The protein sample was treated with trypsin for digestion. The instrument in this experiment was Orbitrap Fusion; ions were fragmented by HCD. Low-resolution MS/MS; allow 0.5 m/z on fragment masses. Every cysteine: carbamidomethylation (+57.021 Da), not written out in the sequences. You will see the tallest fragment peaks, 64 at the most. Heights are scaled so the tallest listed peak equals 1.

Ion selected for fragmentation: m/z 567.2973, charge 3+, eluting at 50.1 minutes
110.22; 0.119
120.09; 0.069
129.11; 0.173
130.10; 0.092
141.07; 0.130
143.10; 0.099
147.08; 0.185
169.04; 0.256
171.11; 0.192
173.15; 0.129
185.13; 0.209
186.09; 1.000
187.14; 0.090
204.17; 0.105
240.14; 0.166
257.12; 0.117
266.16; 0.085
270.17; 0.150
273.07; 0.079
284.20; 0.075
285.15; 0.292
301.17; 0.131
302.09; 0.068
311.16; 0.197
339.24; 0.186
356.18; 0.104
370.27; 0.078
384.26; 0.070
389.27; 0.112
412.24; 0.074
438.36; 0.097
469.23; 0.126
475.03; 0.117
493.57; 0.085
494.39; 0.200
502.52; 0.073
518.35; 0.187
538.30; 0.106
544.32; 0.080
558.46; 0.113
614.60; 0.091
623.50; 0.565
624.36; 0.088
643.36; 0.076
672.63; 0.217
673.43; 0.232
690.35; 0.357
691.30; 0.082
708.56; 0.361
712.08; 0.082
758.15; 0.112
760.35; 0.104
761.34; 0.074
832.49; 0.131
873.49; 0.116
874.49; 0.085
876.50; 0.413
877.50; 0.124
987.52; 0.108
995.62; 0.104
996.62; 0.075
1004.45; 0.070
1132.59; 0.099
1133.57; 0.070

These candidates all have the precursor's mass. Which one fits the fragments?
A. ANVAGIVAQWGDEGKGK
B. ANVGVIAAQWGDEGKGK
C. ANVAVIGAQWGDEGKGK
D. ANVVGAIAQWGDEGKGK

C = ANVAVIGAQWGDEGKGK.

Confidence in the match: firm
Explained peaks:
b2: 186.09
y12++: 623.50
y8: 876.50
y14++: 708.56
y7: 690.35
b3: 285.15
b2-NH3: 169.04
y5: 518.35
y1: 147.08
y1-H2O: 129.11
y8 M+1: 877.50
a3: 257.12
y15++: 758.15
y4: 389.27
y10++: 538.30
y2: 204.17
b4: 356.18
y11: 1132.59
y7 M+1: 691.30
y9: 1004.45
y11 M+1: 1133.57